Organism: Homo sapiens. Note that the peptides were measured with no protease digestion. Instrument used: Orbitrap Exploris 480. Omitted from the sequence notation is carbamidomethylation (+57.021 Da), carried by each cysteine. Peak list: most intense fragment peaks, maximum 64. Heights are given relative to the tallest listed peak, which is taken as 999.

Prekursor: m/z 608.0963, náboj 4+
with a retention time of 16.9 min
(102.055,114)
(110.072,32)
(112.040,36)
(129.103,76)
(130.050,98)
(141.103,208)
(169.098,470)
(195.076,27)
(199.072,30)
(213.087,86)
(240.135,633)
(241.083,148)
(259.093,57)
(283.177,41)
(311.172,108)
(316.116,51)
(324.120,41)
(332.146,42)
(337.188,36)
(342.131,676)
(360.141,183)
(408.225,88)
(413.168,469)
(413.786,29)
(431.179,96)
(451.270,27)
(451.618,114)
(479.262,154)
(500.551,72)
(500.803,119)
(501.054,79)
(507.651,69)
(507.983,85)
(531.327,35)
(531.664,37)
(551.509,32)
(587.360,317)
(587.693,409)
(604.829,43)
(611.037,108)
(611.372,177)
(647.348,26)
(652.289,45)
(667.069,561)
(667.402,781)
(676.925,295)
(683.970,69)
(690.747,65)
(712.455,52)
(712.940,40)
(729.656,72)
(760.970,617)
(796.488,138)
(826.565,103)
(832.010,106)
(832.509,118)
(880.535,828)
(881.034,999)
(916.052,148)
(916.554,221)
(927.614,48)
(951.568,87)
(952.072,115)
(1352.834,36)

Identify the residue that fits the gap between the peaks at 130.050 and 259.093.
Spacing 129.043 -> glutamate (E), residue mass 129.043.

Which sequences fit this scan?
[+42.0106]-SETAPAAPAAPAPAEKTPVKKKAR, probability 0.99

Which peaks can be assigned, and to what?
| m/z | ion |
|---|---|
| 881.034 | y17^2 M+1 |
| 880.535 | y17^2 |
| 667.402 | y20^3 M+1 |
| 342.131 | b3-H2O |
| 240.135 | internal APA |
| 760.970 | y14^2 |
| 667.069 | y20^3 |
| 169.098 | internal AP |
| 413.168 | b4-H2O |
| 587.693 | y17^3 M+1 |
| 587.360 | y17^3 |
| 676.925 | y12^2 |
| 916.554 | y18^2 M+1 |
| 141.103 | internal AP-CO |
| 360.141 | b3 |
| 611.372 | y18^3 M+1 |
| 479.262 | internal PAAPAA |
| 916.052 | y18^2 |
| 241.083 | b2-H2O |
| 796.488 | y15^2 |
| 832.509 | y16^2 M+1 |
| 952.072 | y19^2 M+1 |
| 102.055 | a1 |
| 451.618 | y12^3 |
| 311.172 | internal APAA |
| 611.037 | y18^3 |
| 832.010 | y16^2 |
| 826.565 | y7 |
| 130.050 | b1 |
| 431.179 | b4 |
| 408.225 | internal PAAPA |
| 951.568 | y19^2 |
| 507.983 | y14^3 M+1 |
| 507.651 | y14^3 |
| 690.747 | y21^3 |
| 259.093 | b2 |
| 927.614 | y8 |
| 652.289 | b7-H2O |
| 332.146 | a3 |
| 531.664 | y15^3 M+1 |
| 1352.834 | y12 |
| 337.188 | internal PAAP |
| 531.327 | y15^3 |
| 413.786 | y7^2 |

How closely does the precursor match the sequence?
The mass error is +5.1 ppm, as the calculated m/z is 608.0932.